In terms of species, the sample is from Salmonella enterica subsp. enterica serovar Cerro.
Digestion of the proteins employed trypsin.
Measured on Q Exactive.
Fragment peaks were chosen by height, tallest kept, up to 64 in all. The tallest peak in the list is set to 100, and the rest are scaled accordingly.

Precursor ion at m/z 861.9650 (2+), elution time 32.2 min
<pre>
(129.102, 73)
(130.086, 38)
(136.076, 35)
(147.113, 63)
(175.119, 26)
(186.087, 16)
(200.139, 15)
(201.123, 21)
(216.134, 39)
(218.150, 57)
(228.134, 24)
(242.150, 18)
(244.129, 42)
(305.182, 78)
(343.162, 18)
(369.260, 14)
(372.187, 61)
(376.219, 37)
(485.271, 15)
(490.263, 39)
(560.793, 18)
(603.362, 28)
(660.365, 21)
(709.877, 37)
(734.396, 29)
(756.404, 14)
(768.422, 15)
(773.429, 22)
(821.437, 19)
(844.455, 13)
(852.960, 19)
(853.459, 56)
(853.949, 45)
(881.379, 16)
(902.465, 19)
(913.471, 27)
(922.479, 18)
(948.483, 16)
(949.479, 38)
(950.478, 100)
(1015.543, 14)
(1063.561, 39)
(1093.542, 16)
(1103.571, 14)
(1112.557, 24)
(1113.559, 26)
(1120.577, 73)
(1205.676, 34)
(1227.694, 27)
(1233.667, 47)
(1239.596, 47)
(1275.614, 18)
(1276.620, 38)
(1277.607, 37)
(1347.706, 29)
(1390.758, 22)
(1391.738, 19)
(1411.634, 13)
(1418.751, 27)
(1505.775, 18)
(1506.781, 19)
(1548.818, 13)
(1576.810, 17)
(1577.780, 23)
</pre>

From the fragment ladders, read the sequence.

For the precursor at m/z 861.9650 in charge state 2+, the neutral mass is 1721.915 Da.

Take water plus a proton (19.018) as the start and read the y series from the C-terminus:
y1 147.113: +128.095 = K
y2 218.150: +71.037 = A
y3 305.182: +87.032 = S
y4 376.219: +71.037 = A
y5 490.263: +114.044 = N
y7 660.365: +170.102 = perhaps A + V, or G + L/I (order unknown)
From the end of the y ladder to the whole peptide (MH+): 1062.56 = an unresolved gap

b fragments, read from the N-terminus, starting with one proton (1.007):
b 369.260: +368.253 = an unresolved gap
b 603.362: +234.102 = perhaps A + Y, or F + S, or H + P (order unknown)
b 734.396: +131.034 = M
b 821.437: +87.041 = S
b 950.478: +129.041 = E
b 1063.561: +113.083 = L/I
b 1120.577: +57.016 = G
b 1233.667: +113.090 = L/I
b 1347.706: +114.039 = N
b 1418.751: +71.045 = A
b 1505.775: +87.024 = S
b 1576.810: +71.035 = A
Last b ion to MH+ minus water: 128.10 = K

Sequence with mass gaps: <gap 368.253><gap 234.102>MSELGLNASAK. I and L are not distinguished.

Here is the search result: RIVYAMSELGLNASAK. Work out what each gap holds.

368.253: RIV, 368.254 by calculation
234.102: YA, 234.100 by calculation
Whole peptide: calculated 1721.913 Da, measured 1721.915.

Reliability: firm
Explained peaks: {"129.10": "y1-H2O", "130.09": "y1-NH3", "136.08": "immonium Y", "147.11": "y1", "186.09": "internal-NA", "200.14": "y2-H2O", "201.12": "y2-NH3", "218.15": "y2", "228.13": "internal-LN", "305.18": "y3", "369.26": "b3", "376.22": "y4", "490.26": "y5", "560.79": "b10++", "603.36": "b5", "660.37": "y7", "709.88": "b13++", "734.40": "b6", "821.44": "b7", "852.96": "precursor-H2O++", "853.46": "precursor-NH3++", "922.48": "a8", "950.48": "b8", "1063.56": "b9", "1120.58": "b10", "1205.68": "a11", "1233.67": "b11", "1347.71": "b12", "1390.76": "a13", "1418.75": "b13", "1505.78": "b14", "1506.78": "b14 isotope", "1548.82": "y15-H2O", "1576.81": "b15"}